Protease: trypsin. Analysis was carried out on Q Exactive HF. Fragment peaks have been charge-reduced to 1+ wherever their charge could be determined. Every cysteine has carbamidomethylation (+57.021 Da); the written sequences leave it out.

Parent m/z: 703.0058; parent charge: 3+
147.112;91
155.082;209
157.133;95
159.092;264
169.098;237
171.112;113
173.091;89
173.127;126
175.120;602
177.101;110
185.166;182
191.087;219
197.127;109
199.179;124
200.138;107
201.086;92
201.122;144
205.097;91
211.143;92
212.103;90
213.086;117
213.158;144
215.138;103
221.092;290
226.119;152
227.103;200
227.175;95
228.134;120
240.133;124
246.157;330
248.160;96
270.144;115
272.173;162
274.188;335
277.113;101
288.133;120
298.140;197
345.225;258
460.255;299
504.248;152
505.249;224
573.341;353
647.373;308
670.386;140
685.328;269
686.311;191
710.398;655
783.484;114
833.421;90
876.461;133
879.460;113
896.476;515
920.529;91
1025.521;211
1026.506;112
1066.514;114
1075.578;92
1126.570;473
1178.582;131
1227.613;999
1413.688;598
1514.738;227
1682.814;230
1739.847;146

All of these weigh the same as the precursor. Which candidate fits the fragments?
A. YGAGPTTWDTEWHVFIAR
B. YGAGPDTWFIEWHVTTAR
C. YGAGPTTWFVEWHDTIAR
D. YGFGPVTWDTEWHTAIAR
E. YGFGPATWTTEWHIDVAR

E fits best.

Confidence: 0.99
Fragment matches: {"y10": 1227.613, "y6": 710.398, "y1": 175.120, "y11": 1413.688, "y7": 896.476, "y9": 1126.570, "y5": 573.341, "y2": 246.157, "y4": 460.255, "b2": 221.092, "Imm-W": 159.092, "y3": 345.225, "internal PA": 169.098, "y14": 1682.814, "y12": 1514.738, "y8": 1025.521, "internal GP": 155.082, "internal GPA": 226.119, "y15": 1739.847, "internal TW": 288.133, "internal PAT": 270.144, "internal VA": 171.112, "y7-NH3": 879.460, "internal GF-CO": 177.101, "internal GF": 205.097, "internal AT": 173.091}